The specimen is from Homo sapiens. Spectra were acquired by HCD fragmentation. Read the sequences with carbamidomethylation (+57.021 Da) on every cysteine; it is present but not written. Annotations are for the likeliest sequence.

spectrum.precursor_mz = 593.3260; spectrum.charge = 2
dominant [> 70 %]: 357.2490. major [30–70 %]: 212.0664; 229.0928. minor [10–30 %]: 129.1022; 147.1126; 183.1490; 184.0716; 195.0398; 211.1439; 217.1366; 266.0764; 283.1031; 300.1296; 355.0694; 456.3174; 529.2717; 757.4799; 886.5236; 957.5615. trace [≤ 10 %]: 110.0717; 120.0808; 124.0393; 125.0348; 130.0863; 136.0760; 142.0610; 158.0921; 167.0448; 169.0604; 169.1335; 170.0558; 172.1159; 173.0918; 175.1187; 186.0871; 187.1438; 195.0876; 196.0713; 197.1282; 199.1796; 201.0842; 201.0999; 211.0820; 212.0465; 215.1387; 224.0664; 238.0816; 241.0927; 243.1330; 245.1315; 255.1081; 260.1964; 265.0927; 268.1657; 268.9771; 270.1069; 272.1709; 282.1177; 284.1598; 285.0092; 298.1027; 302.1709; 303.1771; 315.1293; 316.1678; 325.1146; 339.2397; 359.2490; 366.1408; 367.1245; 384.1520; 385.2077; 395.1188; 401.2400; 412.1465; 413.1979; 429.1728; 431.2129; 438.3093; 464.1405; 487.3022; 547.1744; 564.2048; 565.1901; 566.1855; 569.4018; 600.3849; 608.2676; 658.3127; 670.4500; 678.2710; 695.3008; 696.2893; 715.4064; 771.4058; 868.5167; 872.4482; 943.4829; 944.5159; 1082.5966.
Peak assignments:
- y1 +K, 147.1126
- y2 +I, 260.1964
- y3 +P, 357.2490
- y4 +V, 456.3174
- y5 +I, 569.4018
- y6 +T, 670.4500
- y7 +S, 757.4799
- y8 +E, 886.5236
- y9 +A, 957.5615
- b2 +NN, 229.0928
- b3 +A, 300.1296
- b4 +E, 429.1728
- y1-H2O, 129.1022
- y1-NH3, 130.0863
- y3-H2O, 339.2397
- y4-H2O, 438.3093
- y8-H2O, 868.5167
- b2-H2O, 211.0820
- b2-NH3, 212.0664
- b3-H2O, 282.1177
- b3-NH3, 283.1031
- b4-NH3, 412.1465
- a2, 201.0999
- int. NA-CO, 158.0921
- int. VP-CO, 169.1335
- int. PI-CO, 183.1490
- int. NA, 186.0871
- int. TI-CO, 187.1438
- int. VP, 197.1282
- int. PI, 211.1439
- int. TI, 215.1387
- int. STI-H2O, 284.1598
- int. STI, 302.1709
- int. NAE, 315.1293
- int. STIV, 401.2400
- int. ESTI, 431.2129
ID: NNAESTIVPIK, almost certain
Modified residues: none
Molecular formula: C51H88N14O18
Matched intensity: 64%
Bonds covered: 9 of 10
Protein: Low-density lipoprotein receptor class A domain-containing protein 4 (LDLRAD4, O15165)